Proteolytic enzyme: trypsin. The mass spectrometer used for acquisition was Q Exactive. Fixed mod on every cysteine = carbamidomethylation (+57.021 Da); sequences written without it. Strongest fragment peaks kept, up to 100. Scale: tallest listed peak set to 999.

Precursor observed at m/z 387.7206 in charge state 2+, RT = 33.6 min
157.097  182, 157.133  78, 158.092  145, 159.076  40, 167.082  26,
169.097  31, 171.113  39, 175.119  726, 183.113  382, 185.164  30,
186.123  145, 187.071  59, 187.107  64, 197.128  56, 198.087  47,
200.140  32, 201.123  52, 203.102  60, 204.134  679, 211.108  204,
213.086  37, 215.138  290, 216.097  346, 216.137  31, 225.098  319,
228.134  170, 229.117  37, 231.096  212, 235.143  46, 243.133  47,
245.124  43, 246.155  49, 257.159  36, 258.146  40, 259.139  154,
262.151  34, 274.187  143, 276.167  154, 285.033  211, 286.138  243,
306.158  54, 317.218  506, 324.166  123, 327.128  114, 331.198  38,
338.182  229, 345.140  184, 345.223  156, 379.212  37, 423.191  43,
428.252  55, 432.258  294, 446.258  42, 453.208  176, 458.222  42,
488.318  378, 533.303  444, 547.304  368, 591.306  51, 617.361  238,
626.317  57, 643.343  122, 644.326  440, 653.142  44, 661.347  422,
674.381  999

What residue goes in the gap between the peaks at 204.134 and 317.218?
Gap: 113.084 | Match: leucine or isoleucine (L/I) | Residue mass: 113.084

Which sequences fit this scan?
1. LNTEIGK - 99%

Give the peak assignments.
186.123,y2-H2O+
187.107,y2-NH3+
200.140,a2+
204.134,y2+
211.108,b2-NH3+
228.134,b2+
317.218,y3+
327.128,int. NTE-H2O
345.140,int. NTE
379.212,parent-NH3++
428.252,y4-H2O+
446.258,y4+
458.222,b4+
547.304,y5+
643.343,y6-H2O+
644.326,y6-NH3+
661.347,y6+

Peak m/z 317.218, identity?
Peak m/z 317.218 -> y3+: the last 3 residues (IGK), charge 1+.